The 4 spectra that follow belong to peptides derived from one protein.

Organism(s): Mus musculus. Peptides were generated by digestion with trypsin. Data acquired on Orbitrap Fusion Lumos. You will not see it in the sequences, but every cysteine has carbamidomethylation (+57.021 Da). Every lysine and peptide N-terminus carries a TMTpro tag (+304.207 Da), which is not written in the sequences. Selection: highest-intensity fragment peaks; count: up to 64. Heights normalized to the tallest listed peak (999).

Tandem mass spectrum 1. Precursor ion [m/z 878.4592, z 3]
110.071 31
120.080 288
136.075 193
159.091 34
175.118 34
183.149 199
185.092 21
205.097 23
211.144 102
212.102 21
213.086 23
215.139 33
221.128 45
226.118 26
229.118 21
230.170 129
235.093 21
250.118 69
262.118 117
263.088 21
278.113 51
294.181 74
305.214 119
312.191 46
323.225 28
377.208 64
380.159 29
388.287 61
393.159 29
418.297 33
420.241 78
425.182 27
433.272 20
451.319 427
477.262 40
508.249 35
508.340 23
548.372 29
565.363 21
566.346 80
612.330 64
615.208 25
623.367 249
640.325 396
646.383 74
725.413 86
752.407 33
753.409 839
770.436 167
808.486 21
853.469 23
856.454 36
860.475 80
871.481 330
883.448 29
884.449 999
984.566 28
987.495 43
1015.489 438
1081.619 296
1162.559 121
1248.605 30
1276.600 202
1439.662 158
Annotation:
* 451.319 = y(1) +K
* 566.346 = y(2) +D
* 623.367 = y(3) +G
* 312.191 = y(3) 2+
* 770.436 = y(4) +F
* 871.481 = y(5) +T
* 984.566 = y(6) +I
* 1081.619 = y(7) +P
* 420.241 = b(1) +D
* 477.262 = b(2) +G
* 640.325 = b(3) +Y
* 753.409 = b(4) +I
* 884.449 = b(5) +M
* 1015.489 = b(6) +M
* 1162.559 = b(7) +F
* 1276.600 = b(8) +N
* 1439.662 = b(9) +Y
* 377.208 = y(4)-NH3 2+
* 853.469 = y(5)-H2O
* 612.330 = a(3)
* 725.413 = a(4)
* 856.454 = a(5)
* 987.495 = a(6)
* 1248.605 = a(8)
* 183.149 = int(LP-CO)
* 205.097 = int(FG)
* 211.144 = int(LP)
* 215.139 = int(IT)
* 235.093 = int(MM-CO)
* 250.118 = int(NY-CO)
* 262.118 = int(FN)
* 263.088 = int(MM)
* 278.113 = int(NY)
* 393.159 = int(MFN)
* 425.182 = int(FNY)
* 120.080 = imm. F
* 136.075 = imm. Y
* 305.214 = cleaved tag
Peptide call: DGYIMMFNYLPITFGDK
Chance of being right: 99%
Alternative assignments: none

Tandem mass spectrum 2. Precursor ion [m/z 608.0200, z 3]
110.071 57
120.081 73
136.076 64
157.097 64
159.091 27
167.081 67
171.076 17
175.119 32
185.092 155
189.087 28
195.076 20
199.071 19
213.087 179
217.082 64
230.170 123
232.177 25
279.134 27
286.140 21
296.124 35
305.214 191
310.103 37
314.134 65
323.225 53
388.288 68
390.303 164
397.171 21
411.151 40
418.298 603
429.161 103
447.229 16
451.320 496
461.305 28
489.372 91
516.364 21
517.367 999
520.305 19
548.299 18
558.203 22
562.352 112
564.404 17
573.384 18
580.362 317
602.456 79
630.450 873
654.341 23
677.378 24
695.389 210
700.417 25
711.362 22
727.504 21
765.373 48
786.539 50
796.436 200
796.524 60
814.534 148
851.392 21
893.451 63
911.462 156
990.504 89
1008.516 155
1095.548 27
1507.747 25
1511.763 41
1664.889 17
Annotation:
* 451.320 = y(1) +K
* 580.362 = y(2) +E
* 695.389 = y(3) +D
* 796.436 = y(4) +T
* 911.462 = y(5) +D
* 1008.516 = y(6) +P
* 1095.548 = y(7) +S
* 418.298 = b(1) +L
* 517.367 = b(2) +V
* 630.450 = b(3) +L
* 727.504 = b(4) +P
* 814.534 = b(5) +S
* 562.352 = y(2)-H2O
* 677.378 = y(3)-H2O
* 893.451 = y(5)-H2O
* 447.229 = y(5)-H2O 2+
* 990.504 = y(6)-H2O
* 796.524 = b(5)-H2O
* 390.303 = a(1)
* 489.372 = a(2)
* 602.456 = a(3)
* 786.539 = a(5)
* 157.097 = int(PS-CO)
* 167.081 = int(PS-H2O)
* 185.092 = int(PS)
* 189.087 = int(DT-CO)
* 199.071 = int(DT-H2O)
* 213.087 = int(PD)
* 217.082 = int(DT)
* 296.124 = int(PDT-H2O)
* 314.134 = int(PDT)
* 397.171 = int(PSPD)
* 429.161 = int(PDTD)
* 558.203 = int(PDTDE)
* 305.214 = cleaved tag
Peptide call: LVLPSPDTDEK
Chance of being right: 99%
Alternative assignments: none

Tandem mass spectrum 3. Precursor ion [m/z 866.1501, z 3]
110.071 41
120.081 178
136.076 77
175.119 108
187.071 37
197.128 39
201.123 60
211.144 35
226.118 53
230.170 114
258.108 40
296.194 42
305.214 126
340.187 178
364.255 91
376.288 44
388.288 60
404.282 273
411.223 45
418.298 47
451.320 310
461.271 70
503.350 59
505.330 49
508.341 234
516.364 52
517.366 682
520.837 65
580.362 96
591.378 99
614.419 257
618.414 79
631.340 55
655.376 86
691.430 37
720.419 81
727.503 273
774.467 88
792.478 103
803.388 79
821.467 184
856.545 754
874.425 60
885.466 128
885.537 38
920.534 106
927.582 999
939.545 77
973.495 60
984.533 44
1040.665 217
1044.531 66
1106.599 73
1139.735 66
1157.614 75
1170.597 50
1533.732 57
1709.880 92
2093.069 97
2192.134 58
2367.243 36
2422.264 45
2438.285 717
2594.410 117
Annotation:
* 451.320 = y(1) +K
* 508.341 = y(2) +G
* 655.376 = y(3) +M(ox)
* 885.466 = y(5) +TE
* 984.533 = y(6) +V
* 1170.597 = y(8) +GE
* 404.282 = b(1) +V
* 517.366 = b(2) +L
* 614.419 = b(3) +P
* 727.503 = b(4) +L
* 856.545 = b(5) +E
* 927.582 = b(6) +A
* 1040.665 = b(7) +L
* 1139.735 = b(8) +V
* 591.378 = y(3)-CH4SO
* 720.419 = y(4)-CH4SO
* 821.467 = y(5)-CH4SO
* 920.534 = y(6)-CH4SO
* 1106.599 = y(8)-CH4SO
* 376.288 = a(1)
* 187.071 = int(DA)
* 201.123 = int(VT)
* 211.144 = int(LP)
* 258.108 = int(AGE)
* 340.187 = int(PLE)
* 411.223 = int(PLEA)
* 305.214 = cleaved tag
Peptide call: VLPLEALVTDAGEVTEM(ox)GK
Chance of being right: 99%
Alternative assignments: none
Further peaks fit a co-eluting peptide: ISSVTFLSDSVLAVAGDEEVVR [z=3] - y(1) 175.119, b(2) 505.330, y(5) 631.340, b(4) 691.430, b(5) 792.478, y(7) 803.388, y(8) 874.425, b(6) 939.545, y(9) 973.495, y(10) 1044.531, y(11) 1157.614, y(20) 2093.069

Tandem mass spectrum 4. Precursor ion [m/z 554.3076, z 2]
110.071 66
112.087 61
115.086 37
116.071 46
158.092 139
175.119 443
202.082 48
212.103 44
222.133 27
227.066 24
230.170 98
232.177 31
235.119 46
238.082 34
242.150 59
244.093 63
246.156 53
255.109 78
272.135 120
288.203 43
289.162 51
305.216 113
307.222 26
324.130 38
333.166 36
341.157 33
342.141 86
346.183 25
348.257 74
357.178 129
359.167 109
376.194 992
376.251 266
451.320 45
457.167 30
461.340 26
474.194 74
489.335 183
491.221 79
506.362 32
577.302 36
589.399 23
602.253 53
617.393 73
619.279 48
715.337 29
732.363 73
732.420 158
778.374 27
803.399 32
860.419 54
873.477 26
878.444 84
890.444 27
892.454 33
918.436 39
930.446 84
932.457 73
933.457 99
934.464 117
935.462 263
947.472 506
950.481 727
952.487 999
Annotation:
* 175.119 = y(1) +R
* 289.162 = y(2) +N
* 376.194 = y(3) +S
* 491.221 = y(4) +D
* 619.279 = y(5) +Q
* 732.363 = y(6) +L
* 376.251 = b(1) +A
* 489.335 = b(2) +L
* 617.393 = b(3) +Q
* 732.420 = b(4) +D
* 158.092 = y(1)-NH3
* 272.135 = y(2)-NH3
* 359.167 = y(3)-NH3
* 474.194 = y(4)-NH3
* 602.253 = y(5)-NH3
* 715.337 = y(6)-NH3
* 348.257 = a(1)
* 461.340 = a(2)
* 589.399 = a(3)
* 357.178 = int(LQD)
* 112.087 = imm. R-NH3
* 305.216 = cleaved tag
Peptide call: ALQDSNR
Chance of being right: 99%
Alternative assignments: none

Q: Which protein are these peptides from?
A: Stalled ribosome sensor GCN1 (Gcn1, E9PVA8).